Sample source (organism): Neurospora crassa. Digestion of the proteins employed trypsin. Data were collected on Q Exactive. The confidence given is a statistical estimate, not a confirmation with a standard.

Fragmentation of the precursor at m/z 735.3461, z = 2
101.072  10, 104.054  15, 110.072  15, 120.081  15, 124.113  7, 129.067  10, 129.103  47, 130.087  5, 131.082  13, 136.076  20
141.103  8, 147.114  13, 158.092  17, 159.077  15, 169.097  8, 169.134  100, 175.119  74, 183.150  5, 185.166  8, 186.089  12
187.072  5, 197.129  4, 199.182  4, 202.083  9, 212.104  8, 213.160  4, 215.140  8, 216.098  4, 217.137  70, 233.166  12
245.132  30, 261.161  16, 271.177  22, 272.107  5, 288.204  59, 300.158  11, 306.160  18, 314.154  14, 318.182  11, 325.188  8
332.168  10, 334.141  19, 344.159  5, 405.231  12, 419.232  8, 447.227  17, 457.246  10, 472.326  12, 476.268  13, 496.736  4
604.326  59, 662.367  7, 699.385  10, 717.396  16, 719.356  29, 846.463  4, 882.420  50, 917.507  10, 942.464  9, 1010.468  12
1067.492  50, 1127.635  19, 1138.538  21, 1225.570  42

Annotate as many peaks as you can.
mz,ion
101.072,immonium Q
104.054,immonium M
129.067,int AG
131.082,int SA-CO
136.076,immonium Y
158.092,y1-NH3
159.077,int SA
175.119,y1
186.089,int GQ
216.098,int SAG
217.137,a2
245.132,b2
306.160,y2
314.154,b3-H2O
332.168,b3
344.159,int SAGQ
405.231,y3
476.268,y4
496.736,y8-H2O++
604.326,y5
719.356,y6
882.420,y7
1010.468,y8
1067.492,y9
1138.538,y10
1225.570,y11

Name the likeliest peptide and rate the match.
LMSAGQYDQAVMR
Confidence: very strong, 99%